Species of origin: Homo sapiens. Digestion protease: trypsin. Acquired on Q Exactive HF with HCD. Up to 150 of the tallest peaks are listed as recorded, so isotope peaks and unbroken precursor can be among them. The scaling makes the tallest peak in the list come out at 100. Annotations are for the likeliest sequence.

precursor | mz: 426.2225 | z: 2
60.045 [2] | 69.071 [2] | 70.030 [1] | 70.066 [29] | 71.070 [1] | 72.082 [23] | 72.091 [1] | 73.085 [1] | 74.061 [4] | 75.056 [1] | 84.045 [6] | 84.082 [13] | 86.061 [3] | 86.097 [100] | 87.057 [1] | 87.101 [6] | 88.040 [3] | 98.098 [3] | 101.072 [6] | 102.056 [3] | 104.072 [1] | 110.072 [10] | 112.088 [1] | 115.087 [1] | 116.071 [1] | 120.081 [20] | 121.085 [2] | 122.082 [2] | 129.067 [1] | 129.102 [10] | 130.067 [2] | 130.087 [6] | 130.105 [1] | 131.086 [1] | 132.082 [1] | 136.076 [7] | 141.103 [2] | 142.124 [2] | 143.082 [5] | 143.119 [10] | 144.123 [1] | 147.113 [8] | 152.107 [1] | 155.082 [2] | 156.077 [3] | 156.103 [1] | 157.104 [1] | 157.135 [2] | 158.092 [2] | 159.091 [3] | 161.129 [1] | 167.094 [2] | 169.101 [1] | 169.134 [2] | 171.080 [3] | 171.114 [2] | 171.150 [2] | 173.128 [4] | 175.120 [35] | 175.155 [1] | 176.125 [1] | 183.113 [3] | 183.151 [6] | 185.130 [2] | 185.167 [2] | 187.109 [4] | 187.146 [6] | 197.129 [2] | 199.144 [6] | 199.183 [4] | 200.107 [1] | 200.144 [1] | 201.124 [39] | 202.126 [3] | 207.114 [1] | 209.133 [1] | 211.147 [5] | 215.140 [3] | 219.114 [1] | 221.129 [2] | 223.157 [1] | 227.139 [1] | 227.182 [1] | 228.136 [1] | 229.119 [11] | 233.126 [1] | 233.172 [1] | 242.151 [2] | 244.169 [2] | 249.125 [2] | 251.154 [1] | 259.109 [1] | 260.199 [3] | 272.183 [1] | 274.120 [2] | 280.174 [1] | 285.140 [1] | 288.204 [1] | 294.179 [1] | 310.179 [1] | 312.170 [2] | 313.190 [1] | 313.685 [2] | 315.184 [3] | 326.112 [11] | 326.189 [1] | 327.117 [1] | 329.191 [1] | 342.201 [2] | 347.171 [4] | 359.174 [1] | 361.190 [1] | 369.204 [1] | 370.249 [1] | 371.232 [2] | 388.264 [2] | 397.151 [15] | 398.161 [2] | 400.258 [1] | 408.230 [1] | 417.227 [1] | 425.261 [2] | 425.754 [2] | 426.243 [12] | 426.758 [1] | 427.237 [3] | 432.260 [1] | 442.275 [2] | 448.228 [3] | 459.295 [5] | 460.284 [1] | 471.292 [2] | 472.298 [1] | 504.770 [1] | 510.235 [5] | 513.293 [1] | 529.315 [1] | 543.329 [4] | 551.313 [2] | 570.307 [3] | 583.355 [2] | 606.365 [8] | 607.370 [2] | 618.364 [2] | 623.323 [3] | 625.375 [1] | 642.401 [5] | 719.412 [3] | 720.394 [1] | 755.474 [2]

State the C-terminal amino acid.
Residue: arginine (R).

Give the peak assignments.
{"86.097": "L/I immonium", "87.101": "L/I immonium isotope", "88.040": "a(1)", "112.088": "R-17 immonium", "158.092": "y(1)-17", "175.120": "y(1)", "176.125": "y(1) isotope", "201.124": "a(2)", "202.126": "a(2) isotope", "229.119": "b(2)", "326.112": "y(2)", "327.117": "y(2) isotope", "342.201": "b(3)", "397.151": "y(3)", "510.235": "y(4)", "623.323": "y(5)"}

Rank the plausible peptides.
DILIAC(+47.98)R
Certainty: fairly confident

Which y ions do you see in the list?
y1, y2, y3, y4 and y5.

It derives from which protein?
Leucine-rich PPR motif-containing protein, mitochondrial (LRPPRC, P42704), residues 1038 to 1044.